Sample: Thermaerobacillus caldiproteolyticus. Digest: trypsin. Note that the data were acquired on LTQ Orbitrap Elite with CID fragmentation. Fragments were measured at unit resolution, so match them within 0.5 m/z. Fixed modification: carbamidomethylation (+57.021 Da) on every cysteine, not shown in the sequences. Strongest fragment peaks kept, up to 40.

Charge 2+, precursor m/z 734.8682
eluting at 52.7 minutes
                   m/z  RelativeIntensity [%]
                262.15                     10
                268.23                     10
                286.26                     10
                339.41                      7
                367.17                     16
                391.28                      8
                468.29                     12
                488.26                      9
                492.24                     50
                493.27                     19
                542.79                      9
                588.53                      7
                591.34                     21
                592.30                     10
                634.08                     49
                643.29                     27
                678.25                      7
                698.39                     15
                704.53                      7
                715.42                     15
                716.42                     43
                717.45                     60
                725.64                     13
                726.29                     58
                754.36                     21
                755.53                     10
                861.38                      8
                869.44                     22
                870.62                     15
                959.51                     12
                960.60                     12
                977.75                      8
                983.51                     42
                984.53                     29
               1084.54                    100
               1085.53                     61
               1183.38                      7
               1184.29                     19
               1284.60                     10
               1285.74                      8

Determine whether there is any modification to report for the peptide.
No, there is none to report.

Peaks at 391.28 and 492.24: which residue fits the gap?
The difference is 100.96, which corresponds to threonine (T), residue mass 101.05.

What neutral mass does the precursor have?
M = (m/z − 1.00728) × 2 = 1467.722 Da.

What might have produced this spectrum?
1. LATVTNDYVTESR | 99%

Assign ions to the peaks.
{"y9": 1084.54, "y9 M+1": 1085.53, "precursor-H2O^2": 726.29, "y4": 492.24, "y11-H2O^2": 634.08, "y8": 983.51, "y8 M+1": 984.53, "y11^2": 643.29, "y7": 869.44, "y6": 754.36, "y5": 591.34, "y4 M+1": 493.27, "b4-H2O": 367.17, "y7 M+1": 870.62, "b7-NH3": 698.39, "b7": 715.42, "b9-H2O": 959.51, "b5-H2O": 468.29, "b3-H2O": 268.23, "y6 M+1": 755.53, "y11": 1284.60, "y5 M+1": 592.30, "y2": 262.15, "b3": 286.26, "y9^2": 542.79, "b8-NH3": 861.38, "y11 M+1": 1285.74, "y3": 391.28, "y12^2": 678.25}

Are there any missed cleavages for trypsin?
Missed cleavages: none.

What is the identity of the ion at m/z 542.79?
m/z 542.79, ion y9^2, the last 9 residues (TNDYVTESR), charge 2+.